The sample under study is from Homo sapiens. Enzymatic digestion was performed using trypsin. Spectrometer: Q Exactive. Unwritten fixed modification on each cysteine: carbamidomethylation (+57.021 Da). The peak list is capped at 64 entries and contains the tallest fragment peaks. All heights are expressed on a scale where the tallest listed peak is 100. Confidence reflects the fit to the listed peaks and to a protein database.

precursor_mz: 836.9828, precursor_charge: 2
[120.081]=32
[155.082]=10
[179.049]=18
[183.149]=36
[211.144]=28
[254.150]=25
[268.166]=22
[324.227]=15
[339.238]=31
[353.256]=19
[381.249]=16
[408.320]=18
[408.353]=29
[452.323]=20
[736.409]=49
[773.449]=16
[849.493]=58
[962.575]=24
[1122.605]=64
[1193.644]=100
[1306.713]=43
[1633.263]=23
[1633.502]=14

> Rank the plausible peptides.
VGPLLACIIGTQFRK - very strong

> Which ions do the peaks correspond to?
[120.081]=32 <imm. F>
[155.082]=10 <internal GP>
[179.049]=18 <unknown>
[183.149]=36 <internal PL-CO>
[211.144]=28 <internal PL>
[254.150]=25 <b3>
[268.166]=22 <internal GPL>
[324.227]=15 <internal PLL>
[339.238]=31 <unknown>
[353.256]=19 <unknown>
[381.249]=16 <internal GPLL>
[408.320]=18 <unknown>
[408.353]=29 <unknown>
[452.323]=20 <unknown>
[736.409]=49 <y6>
[773.449]=16 <unknown>
[849.493]=58 <y7>
[962.575]=24 <y8>
[1122.605]=64 <y9>
[1193.644]=100 <y10>
[1306.713]=43 <unknown>
[1633.263]=23 <unknown>
[1633.502]=14 <unknown>